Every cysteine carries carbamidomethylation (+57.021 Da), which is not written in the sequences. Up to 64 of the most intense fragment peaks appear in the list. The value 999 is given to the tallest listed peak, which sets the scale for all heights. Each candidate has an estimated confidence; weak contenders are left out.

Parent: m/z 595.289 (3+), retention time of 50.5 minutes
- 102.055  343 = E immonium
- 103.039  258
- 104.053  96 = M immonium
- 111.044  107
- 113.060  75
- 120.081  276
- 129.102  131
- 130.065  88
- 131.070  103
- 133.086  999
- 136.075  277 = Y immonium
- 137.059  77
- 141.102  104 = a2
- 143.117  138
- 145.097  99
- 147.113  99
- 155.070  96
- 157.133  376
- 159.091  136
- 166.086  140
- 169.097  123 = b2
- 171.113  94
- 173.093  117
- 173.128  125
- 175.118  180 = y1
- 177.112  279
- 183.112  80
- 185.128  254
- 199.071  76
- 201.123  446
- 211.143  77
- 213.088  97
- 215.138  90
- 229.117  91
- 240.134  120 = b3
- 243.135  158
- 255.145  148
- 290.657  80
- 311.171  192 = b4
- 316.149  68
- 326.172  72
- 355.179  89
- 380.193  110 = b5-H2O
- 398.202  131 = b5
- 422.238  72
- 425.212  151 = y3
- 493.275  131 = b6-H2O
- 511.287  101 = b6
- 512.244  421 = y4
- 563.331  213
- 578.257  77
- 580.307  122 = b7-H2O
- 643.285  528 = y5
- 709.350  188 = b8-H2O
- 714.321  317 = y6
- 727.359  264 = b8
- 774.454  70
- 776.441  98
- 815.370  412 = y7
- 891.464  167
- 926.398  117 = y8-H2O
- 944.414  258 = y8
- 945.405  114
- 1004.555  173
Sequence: PAAASISEIETAMSSYR
Confidence in the match: 99%
Molecular formula: C75H122N20O28S
Calculated mass: 1782.8458 Da
Cleavages seen: 13 of 16
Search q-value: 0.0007
Observed mass: 1782.845 Da

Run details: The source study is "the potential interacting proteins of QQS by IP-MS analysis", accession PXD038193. The material is from Arabidopsis thaliana. Sample details: material: anthers; time: flower stage 12-15; genotype: QQS overexpression (35S:QQS-Flag); extract: anti-FLAG immunoprecipitation. Peptides were produced with trypsin as the protease. Run on LTQ, fragmented with HCD.